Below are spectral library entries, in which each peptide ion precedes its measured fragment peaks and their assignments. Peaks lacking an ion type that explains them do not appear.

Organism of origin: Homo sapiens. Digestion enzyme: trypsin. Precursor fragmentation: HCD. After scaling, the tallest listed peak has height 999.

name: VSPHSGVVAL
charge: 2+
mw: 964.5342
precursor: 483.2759
mz: [203.140, 207.124, 225.098, 235.119, 244.130, 302.210, 304.141, 322.152, 332.673, 379.172, 381.189, 382.212, 393.224, 403.204, 409.187, 421.222, 433.748, 478.242, 480.262, 490.240, 508.250, 545.335, 547.263, 565.274, 577.310, 636.347, 646.329, 664.342, 682.392, 745.399, 763.412, 779.444, 816.433, 834.451, 866.482]
intensity: [704, 47, 31, 194, 31, 29, 38, 97, 32, 51, 64, 39, 39, 26, 27, 102, 55, 265, 102, 34, 50, 25, 111, 279, 272, 254, 218, 999, 40, 135, 627, 89, 61, 259, 31]
assignment: ["y2", "internal PH-CO", "internal HS", "internal PH", "internal SGV", "y3", "internal SPH-H2O", "internal SPH", "b7^2+", "internal PHSG", "internal HSGV", "b8^2+", "a4", "b4-H2O", "internal SPHS", "b4", "y9^2+", "internal PHSGV", "a5", "b5-H2O", "b5", "y6", "b6-H2O", "b6", "internal PHSGVV", "a7", "b7-H2O", "b7", "y7", "b8-H2O", "b8", "y8", "b9-H2O", "b9", "y9"]
Conf.: 0.99